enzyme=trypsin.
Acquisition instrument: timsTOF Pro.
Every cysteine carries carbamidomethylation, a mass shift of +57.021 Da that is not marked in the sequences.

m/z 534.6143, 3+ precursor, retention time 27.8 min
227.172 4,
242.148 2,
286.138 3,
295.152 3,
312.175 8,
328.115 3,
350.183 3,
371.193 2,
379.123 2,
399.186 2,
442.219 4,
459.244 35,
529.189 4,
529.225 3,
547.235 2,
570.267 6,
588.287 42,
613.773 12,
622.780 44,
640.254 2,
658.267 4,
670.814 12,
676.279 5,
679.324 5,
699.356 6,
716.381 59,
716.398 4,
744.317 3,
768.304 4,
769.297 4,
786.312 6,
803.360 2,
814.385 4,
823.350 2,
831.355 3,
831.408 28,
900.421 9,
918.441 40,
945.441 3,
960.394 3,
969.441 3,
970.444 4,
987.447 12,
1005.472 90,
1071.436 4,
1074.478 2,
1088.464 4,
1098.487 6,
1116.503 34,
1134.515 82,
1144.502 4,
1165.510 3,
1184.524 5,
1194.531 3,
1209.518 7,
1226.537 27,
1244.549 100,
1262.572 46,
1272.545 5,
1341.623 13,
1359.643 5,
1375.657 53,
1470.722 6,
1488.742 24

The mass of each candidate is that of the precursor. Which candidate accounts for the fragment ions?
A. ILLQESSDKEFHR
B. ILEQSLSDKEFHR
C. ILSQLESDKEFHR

Candidate A.

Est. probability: 99%
Ions assigned: 227.172 = b2, 242.148 = int. LQ, 286.138 = y4-NH3^2, 295.152 = y2-NH3, 312.175 = y2, 350.183 = y5-NH3^2, 371.193 = int. LQE, 442.219 = y3-NH3, 459.244 = y3, 588.287 = y4, 622.780 = y10-H2O^2, 679.324 = y11-H2O^2, 699.356 = y5-NH3, 716.381 = y5, 814.385 = y6-NH3, 831.408 = y6, 900.421 = y7-H2O, 918.441 = y7, 1005.472 = y8, 1116.503 = y9-H2O, 1134.515 = y9, 1262.572 = y10, 1375.657 = y11, 1470.722 = y12-H2O, 1488.742 = y12